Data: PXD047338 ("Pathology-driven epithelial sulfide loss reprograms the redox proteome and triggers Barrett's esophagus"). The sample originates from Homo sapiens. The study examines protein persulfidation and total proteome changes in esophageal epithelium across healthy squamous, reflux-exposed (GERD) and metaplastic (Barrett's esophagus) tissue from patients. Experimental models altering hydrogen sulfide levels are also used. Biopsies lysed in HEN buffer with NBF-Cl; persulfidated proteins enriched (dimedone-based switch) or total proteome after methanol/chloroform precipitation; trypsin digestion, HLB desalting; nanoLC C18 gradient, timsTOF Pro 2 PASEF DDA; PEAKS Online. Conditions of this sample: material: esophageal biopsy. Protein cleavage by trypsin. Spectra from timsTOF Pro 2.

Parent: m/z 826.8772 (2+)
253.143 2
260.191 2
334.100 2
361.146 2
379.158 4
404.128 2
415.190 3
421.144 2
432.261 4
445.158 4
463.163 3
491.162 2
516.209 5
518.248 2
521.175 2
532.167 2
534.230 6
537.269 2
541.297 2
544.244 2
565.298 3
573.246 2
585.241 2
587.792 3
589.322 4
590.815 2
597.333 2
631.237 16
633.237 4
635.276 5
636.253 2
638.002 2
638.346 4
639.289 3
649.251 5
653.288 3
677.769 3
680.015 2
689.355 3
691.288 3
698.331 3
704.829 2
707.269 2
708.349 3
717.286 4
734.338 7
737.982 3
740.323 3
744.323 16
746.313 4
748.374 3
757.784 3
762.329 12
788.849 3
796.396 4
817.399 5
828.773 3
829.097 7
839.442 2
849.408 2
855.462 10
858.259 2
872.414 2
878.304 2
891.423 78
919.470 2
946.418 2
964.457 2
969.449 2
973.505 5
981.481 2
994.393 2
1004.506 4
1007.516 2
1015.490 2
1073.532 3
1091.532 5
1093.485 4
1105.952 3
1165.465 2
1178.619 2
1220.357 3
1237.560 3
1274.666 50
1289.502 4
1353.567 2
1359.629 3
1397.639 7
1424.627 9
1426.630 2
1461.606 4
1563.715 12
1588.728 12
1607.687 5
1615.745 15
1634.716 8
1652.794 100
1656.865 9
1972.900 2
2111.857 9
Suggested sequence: VEADM[Oxidation]SLPSM[Oxidation]QGDLK
Confidence: fairly confident
Alternative assignments: nothing close
Modifications: oxidation on M5 and oxidation on M10 | Calculated mass: 1651.7433 Da | Mass error: -2.1 ppm | Intensity explained: 27% | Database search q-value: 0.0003 | Protein match: Protein AHNAK2 (AHNAK2, Q8IVF2) | Residues the ladder does not order: V1-E2, A3-D4, P8-S9, M10-K15
Identified fragments: [(891.423, "y8"), (1004.506, "y9"), (1091.532, "y10"), (1424.627, "y13"), (415.190, "b4"), (649.251, "b6"), (762.329, "b7"), (946.418, "b9"), (1073.532, "y10-H2O"), (537.269, "y10-H2O^2+"), (631.237, "b6-H2O"), (698.331, "b7-CH4SO"), (744.323, "b7-H2O"), (734.338, "a7")]